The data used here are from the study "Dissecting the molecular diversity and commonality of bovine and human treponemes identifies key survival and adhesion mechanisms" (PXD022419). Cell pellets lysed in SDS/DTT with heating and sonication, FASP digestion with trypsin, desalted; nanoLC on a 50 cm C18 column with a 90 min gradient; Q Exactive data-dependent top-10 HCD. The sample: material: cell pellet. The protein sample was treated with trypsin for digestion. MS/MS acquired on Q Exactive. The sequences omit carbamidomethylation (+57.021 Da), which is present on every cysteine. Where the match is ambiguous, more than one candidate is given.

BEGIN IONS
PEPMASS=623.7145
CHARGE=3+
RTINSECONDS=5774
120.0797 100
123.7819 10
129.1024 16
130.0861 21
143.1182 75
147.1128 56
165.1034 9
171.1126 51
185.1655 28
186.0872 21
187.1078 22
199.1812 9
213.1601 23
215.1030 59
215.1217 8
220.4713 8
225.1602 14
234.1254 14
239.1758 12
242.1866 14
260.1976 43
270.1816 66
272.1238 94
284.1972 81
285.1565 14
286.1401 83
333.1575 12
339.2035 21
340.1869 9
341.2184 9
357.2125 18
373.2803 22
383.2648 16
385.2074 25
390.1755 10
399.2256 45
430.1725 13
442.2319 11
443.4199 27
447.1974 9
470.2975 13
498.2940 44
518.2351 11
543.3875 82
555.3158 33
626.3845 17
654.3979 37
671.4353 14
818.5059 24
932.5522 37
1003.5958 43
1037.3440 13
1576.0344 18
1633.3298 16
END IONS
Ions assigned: 120.0797 imm F, 129.1024 y1-H2O, 130.0861 y1-NH3, 143.1182 int. GL-CO, 147.1128 y1, 171.1126 int. GL, 185.1655 int. LV-CO, 186.0872 int. AN, 187.1078 a2, 213.1601 int. LV, 215.1030 b2, 242.1866 y2-H2O, 260.1976 y2, 270.1816 int. LVG, 272.1238 b3, 284.1972 int. GLL, 285.1565 int. VAN, 286.1401 int. DGL, 333.1575 int. ANF, 341.2184 int. GIVA, 357.2125 a4, 373.2803 y3, 383.2648 int. GLLV, 385.2074 b4, 390.1755 int. NFQ, 399.2256 int. DGLL, 447.1974 int. NFQG, 470.2975 a5, 498.2940 b5, 543.3875 y5, 671.4353 y6, 818.5059 y7, 932.5522 y8, 1003.5958 y9
Candidate: VDGLLVGIVANFQGLLLK (99%)
Modifications: none; Calculated monoisotopic mass: 1868.1135 Da; Cleavages seen: 12 of 17; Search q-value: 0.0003; Protein: Glutaconyl-CoA decarboxylase subunit alpha (HMPREF9195_01433, A0AA87TER5); Neutral mass: 1868.122 Da; Stretches of unproven order: V1-D2, V6-V9, G14-L15